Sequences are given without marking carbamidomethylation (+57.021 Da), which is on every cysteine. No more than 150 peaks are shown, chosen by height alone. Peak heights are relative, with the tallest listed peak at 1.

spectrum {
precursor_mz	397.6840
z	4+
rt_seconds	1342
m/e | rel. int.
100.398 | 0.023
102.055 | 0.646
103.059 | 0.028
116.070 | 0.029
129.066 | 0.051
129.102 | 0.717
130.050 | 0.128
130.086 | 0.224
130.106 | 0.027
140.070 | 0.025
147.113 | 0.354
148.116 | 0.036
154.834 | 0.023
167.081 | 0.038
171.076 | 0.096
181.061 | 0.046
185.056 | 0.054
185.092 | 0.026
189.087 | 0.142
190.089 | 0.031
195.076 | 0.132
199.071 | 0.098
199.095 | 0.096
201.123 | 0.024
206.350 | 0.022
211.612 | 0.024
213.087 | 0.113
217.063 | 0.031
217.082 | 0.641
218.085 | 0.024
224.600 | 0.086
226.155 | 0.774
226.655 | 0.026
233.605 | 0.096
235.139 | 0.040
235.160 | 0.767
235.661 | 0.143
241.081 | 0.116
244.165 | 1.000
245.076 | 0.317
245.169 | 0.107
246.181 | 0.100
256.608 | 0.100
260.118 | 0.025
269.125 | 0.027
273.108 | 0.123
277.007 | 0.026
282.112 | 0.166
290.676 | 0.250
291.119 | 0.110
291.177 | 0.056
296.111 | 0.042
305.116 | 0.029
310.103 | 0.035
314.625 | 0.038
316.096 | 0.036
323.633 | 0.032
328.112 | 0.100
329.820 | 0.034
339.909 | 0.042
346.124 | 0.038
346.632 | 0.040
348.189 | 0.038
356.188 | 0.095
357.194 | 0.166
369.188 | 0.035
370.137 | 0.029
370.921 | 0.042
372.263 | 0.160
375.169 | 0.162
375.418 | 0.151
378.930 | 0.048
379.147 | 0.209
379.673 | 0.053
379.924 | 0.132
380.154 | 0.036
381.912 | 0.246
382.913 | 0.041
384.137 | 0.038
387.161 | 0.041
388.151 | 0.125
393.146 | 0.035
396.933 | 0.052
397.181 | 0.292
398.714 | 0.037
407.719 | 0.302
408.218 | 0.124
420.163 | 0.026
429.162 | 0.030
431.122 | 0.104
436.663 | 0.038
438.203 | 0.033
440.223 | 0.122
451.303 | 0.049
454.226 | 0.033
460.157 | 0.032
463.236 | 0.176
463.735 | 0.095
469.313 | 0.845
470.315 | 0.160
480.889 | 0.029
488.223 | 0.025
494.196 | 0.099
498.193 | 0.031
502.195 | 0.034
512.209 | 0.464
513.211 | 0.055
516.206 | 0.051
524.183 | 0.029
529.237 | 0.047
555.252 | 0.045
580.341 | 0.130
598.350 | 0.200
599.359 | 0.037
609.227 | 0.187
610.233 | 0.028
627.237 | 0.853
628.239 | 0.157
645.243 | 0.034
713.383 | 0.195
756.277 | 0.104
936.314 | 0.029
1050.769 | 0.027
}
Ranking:
1. EERDDETDEPKPK | confident
Mods: none; Monoisotopic mass: 1586.7060 Da; Precursor error: +0.6 ppm; Intensity explained: 70%; Cleavages seen: 8 of 12; Source protein: Cell division cycle and apoptosis regulator protein 1 (CCAR1, Q8IX12); Residues the ladder does not order: E1-D5
Fragment ions: 102.055: a1; 103.059: a1 13C; 129.102: y1-H2O; 130.086: y1-NH3; 130.106: y1-H2O 13C; 147.113: y1; 148.116: y1 13C; 189.087: int(TD-CO); 190.089: int(TD-CO) 13C; 199.071: int(TD-H2O); 199.095: b3-H2O++; 217.082: int(TD); 218.085: int(TD) 13C; 226.155: y2-H2O; 235.160: y4++; 235.661: y4++ 13C; 241.081: b2-H2O; 244.165: y2; 245.076: int(DE); 245.169: y2 13C; 256.608: b4-H2O++; 290.676: y5-H2O++; 291.177: y5-H2O++ 13C; 328.112: int(DET-H2O); 346.124: int(DET); 348.189: y6-H2O++; 357.194: y6++; 372.263: y3; 387.161: int(RDD); 407.719: y7++; 408.218: y7++ 13C; 429.162: b7-H2O++; 451.303: y4-H2O; 463.236: y8-H2O++; 463.735: y8-H2O++ 13C; 469.313: y4; 470.315: y4 13C; 512.209: b4-H2O; 513.211: b4-H2O 13C; 516.206: int(ERDD); 580.341: y5-H2O; 598.350: y5; 627.237: b5-H2O; 628.239: b5-H2O 13C; 645.243: b5; 713.383: y6; 756.277: b6-H2O

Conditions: Sample origin: Homo sapiens. Sample details: material: colorectal tissue, microdissected cells (FFPE); clinical group: adenoma. The proteins were cleaved with trypsin. MS/MS fragmentation: HCD.